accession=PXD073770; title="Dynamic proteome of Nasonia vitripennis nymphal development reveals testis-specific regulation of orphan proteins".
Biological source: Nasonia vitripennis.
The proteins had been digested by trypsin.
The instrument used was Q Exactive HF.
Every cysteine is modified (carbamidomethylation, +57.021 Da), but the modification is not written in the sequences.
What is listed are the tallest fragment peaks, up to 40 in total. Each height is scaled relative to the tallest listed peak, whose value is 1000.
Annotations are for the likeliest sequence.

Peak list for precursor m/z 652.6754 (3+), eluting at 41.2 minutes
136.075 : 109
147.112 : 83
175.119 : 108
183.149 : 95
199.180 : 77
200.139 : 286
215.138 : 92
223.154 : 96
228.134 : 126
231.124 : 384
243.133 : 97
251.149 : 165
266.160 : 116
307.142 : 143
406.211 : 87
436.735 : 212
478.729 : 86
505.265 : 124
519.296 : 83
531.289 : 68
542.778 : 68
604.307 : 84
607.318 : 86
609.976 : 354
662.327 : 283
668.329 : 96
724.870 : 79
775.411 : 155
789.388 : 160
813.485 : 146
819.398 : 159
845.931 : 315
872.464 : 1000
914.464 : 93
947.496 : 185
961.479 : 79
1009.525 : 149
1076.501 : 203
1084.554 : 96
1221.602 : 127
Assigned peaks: 175.12 y_1 +R, 531.29 y_4 +ENL, 662.33 y_5 +M, 775.41 y_6 +I, 872.46 y_7 +P, 436.74 y_7^2, 1009.53 y_8 +H, 505.27 y_8^2, 1221.60 y_10 +PD, 668.33 y_11^2 +N, 724.87 y_12^2 +I, 789.39 y_13^2 +E, 845.93 y_14^2 +L, 914.46 y_15^2 +H, 609.98 y_15^3, 266.16 b_2 +KH, 947.50 b_8, 1084.55 b_9 +H, 542.78 b_9^2, 200.14 int(IN-28), 215.14 int(LE-28), 223.15 int(HL-28), 228.13 int(IN), 243.13 int(LE), 251.15 int(HL)
Assignment: KHLEINPDHPIMENLR
Confidence: 99%
Runners-up: n/a
Mods: none; Chemical formula: C85H138N26O25S; Precursor error: -0.2 ppm; Share of listed intensity explained: 71%; Protein: Heat shock protein 83 (A0A7M7J988); Protein positions: 622-637; Organism: Nasonia vitripennis